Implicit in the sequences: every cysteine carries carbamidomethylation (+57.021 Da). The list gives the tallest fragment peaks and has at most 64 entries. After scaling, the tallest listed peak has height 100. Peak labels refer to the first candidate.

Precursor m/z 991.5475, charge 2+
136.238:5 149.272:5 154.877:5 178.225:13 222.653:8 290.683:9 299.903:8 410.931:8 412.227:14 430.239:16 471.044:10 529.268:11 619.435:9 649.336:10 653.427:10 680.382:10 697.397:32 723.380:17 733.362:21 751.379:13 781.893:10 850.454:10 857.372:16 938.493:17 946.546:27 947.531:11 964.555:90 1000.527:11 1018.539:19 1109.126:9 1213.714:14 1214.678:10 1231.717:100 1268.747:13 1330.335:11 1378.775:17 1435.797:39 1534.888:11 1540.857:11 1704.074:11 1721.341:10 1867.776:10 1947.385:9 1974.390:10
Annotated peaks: y(4) 430.24, y(7) 697.40, y(10) 964.56, y(13) 1231.72, y(14) 1378.78, y(15) 1435.80, y(16) 1534.89, b(8) 751.38, b(11) 1018.54, y(4)-H2O 412.23, y(7)-NH3 680.38, y(10)-H2O 946.55, y(10)-NH3 947.53, y(13)-H2O 1213.71, y(13)-NH3 1214.68, b(6)-H2O 529.27, b(8)-H2O 733.36, b(11)-H2O 1000.53, a(8) 723.38
Top candidate: GSVGFVGFPGIPGLPGIPGTR (confidence 0.90)
Monoisotopic mass: 1981.0785 Da; Mass error: +1.0 ppm; Intensity explained: 66%; Cleavages seen: 7 of 20; Neutral mass: 1981.080 Da; Order not shown by the fragments: G1-F5, P9-I11, P12-L14, P15-I17, P18-R21

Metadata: Recorded for this sample: run type: standard. Fragmentation mode: HCD. Material: synthetic peptides.